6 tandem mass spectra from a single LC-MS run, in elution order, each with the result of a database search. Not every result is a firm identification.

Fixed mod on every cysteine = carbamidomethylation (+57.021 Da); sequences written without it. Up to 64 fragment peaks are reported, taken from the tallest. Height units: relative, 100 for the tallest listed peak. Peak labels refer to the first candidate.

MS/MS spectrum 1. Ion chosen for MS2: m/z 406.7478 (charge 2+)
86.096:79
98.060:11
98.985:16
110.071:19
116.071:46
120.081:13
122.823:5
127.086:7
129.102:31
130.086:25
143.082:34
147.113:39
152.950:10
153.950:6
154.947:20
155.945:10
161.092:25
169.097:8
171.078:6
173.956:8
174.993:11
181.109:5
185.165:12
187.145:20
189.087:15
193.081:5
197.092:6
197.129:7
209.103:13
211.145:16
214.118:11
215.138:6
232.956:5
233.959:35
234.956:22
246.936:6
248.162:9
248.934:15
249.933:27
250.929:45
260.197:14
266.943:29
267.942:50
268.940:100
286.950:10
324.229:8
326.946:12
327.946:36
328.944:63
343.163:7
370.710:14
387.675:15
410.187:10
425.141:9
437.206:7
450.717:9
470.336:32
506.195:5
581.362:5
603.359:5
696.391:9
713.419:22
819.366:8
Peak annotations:
147.113  y1 +K
260.197  y2 +I
470.336  y4 +PL
713.419  y6 +NE
214.118  b2 +VN
343.163  b3 +E
129.102  y1-H2O
130.086  y1-NH3
581.362  y5-H2O
696.391  y6-NH3
197.092  b2-NH3
324.229  int PLI
86.096  imm. L/I
Possible sequences: {"VNEPLIK": "likely"}

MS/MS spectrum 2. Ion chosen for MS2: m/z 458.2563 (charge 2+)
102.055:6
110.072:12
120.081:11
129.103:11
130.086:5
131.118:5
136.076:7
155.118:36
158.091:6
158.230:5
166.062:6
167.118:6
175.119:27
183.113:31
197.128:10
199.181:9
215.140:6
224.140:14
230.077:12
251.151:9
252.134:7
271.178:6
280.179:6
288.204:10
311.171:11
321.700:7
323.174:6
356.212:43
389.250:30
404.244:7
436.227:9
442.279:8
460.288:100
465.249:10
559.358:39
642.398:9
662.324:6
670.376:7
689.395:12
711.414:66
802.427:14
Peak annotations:
175.119  y1 +R
288.204  y2 +I
389.250  y3 +T
802.427  y6 +HFE
251.151  b2 +LH
158.091  y1-NH3
271.178  y2-NH3
102.055  imm. E
110.072  imm. H
120.081  imm. F
Possible sequences: {"LHFETIR": "likely"}

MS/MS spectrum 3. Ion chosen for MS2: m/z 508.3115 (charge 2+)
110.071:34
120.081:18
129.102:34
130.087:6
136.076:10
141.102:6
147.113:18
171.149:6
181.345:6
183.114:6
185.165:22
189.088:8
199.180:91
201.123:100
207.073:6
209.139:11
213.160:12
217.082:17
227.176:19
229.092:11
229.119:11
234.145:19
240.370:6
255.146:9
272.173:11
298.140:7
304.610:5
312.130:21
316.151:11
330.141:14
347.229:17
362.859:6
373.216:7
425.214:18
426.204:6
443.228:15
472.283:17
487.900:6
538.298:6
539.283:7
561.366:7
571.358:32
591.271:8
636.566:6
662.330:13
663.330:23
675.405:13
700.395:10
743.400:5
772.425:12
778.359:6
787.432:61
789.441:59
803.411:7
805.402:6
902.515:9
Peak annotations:
147.113  y1 +K
234.145  y2 +S
347.229  y3 +I
561.366  y5 +TI
675.405  y6 +N
789.441  y7 +N
227.176  b2 +LI
129.102  y1-H2O
130.087  y1-NH3
772.425  y7-NH3
538.298  b5-H2O
539.283  b5-NH3
199.180  a2
312.130  int NNT-H2O
330.141  int NNT
443.228  int INNT
Possible sequences: {"LINNTIISK": "confident"}
Chemical formula: C45H82N12O14 | Monoisotopic mass: 1014.6073 Da | Cleavages seen: 6 of 8
Another precursor seems to contribute: DISEVVTPR/2 at m/z 508.27, with b2 229.119, y2 272.173, b3 316.151, y5 571.358, y6 700.395, y7 787.432

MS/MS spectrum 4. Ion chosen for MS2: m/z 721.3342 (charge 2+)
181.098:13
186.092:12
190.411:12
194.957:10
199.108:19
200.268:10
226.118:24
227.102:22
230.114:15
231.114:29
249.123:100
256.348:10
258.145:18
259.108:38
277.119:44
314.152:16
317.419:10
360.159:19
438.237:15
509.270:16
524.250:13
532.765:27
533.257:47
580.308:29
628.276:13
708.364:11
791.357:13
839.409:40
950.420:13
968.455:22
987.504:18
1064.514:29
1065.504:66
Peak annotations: -
Possible sequences: no peptide assigned

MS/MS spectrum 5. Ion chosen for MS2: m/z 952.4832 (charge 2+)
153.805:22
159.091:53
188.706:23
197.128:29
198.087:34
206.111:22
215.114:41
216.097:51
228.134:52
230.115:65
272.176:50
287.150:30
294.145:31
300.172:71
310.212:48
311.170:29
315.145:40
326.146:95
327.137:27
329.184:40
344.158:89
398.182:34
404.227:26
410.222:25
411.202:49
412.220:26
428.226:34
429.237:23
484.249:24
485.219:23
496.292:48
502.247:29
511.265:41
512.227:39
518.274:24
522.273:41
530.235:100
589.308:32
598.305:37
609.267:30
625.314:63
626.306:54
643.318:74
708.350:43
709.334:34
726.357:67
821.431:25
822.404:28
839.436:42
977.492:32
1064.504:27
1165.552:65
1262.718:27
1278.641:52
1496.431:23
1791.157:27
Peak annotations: -
Possible sequences: unknown

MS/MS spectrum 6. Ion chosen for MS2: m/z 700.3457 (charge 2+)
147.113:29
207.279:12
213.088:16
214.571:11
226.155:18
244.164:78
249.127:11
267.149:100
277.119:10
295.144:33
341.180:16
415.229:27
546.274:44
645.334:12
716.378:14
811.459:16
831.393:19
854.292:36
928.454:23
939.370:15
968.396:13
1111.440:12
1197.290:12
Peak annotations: -
Possible sequences: unassigned

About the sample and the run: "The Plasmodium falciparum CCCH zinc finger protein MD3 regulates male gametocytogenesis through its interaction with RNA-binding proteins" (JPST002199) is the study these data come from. The sample: organism: Plasmodium falciparum. enzyme=trypsin. MS2 fragmentation method: HCD.